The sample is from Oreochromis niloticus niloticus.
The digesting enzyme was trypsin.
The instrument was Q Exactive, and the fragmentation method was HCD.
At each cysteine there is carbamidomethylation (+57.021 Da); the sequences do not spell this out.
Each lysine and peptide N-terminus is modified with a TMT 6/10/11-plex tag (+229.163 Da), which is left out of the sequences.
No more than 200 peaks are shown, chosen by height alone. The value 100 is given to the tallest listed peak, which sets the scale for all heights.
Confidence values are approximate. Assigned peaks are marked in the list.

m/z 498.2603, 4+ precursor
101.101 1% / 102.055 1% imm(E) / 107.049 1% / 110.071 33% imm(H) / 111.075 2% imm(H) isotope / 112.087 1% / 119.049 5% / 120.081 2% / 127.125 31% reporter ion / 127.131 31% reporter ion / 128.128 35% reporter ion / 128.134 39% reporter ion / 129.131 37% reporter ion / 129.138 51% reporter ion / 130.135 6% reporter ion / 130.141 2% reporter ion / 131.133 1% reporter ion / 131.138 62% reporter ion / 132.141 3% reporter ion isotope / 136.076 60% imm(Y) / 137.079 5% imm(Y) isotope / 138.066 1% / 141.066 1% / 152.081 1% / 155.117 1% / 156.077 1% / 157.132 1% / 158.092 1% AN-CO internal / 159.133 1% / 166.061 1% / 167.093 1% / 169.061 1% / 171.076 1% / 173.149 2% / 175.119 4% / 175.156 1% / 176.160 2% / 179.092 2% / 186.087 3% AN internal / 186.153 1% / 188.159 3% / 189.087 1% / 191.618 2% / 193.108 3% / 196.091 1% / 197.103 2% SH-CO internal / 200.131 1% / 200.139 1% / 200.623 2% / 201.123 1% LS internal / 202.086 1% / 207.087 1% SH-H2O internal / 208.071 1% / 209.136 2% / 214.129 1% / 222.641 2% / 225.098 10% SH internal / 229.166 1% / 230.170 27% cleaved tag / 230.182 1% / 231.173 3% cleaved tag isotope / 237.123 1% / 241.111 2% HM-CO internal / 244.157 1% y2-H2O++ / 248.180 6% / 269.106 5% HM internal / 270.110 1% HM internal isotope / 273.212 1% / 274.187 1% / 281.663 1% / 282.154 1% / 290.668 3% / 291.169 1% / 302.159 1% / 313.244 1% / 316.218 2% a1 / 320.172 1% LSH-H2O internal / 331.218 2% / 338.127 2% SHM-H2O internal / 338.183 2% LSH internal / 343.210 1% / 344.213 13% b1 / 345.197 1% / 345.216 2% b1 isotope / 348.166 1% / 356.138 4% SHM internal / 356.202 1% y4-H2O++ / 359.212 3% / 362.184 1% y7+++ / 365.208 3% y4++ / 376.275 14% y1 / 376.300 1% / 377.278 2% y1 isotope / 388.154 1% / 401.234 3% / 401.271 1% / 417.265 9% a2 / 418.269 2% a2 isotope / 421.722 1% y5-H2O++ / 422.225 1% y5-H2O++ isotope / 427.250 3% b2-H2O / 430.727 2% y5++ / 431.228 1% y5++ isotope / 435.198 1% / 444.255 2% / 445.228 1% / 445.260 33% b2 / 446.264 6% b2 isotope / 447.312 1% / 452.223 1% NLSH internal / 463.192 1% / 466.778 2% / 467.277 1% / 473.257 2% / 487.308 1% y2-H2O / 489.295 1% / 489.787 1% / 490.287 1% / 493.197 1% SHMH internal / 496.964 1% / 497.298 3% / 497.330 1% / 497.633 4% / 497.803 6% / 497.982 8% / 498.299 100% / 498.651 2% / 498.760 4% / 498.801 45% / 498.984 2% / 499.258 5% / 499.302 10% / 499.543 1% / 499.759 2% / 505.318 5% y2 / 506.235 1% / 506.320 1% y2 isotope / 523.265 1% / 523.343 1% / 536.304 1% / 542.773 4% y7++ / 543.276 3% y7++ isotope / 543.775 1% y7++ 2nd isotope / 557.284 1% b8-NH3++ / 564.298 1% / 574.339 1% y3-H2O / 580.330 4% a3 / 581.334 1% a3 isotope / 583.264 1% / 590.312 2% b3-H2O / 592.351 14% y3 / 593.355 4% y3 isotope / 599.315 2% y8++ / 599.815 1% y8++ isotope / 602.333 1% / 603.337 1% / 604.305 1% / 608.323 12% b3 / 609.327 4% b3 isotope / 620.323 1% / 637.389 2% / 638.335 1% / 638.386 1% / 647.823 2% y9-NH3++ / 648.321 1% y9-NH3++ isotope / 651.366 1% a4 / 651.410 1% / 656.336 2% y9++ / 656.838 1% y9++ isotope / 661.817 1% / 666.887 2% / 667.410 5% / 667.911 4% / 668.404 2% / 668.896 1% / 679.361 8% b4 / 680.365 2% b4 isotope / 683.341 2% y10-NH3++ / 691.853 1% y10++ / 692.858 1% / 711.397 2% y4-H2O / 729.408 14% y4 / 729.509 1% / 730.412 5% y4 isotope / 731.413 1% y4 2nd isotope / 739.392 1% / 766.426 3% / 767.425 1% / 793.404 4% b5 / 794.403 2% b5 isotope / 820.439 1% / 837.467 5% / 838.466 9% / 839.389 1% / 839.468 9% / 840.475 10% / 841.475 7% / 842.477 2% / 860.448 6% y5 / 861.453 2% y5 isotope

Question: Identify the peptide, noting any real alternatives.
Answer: NTYANLSHMHSEK (confidence 0.99)

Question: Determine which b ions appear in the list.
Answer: b1, b2, b3, b4 and b5.

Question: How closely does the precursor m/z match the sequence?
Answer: The m/z calculates to 498.2609, so the error is -1.2 ppm.

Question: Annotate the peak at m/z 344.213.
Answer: The signal at m/z 344.213 corresponds to b1, namely the first residue (N), charge 1+.

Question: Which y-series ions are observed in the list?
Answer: y1, y2, y3, y4, y5, y7, y8, y9 and y10.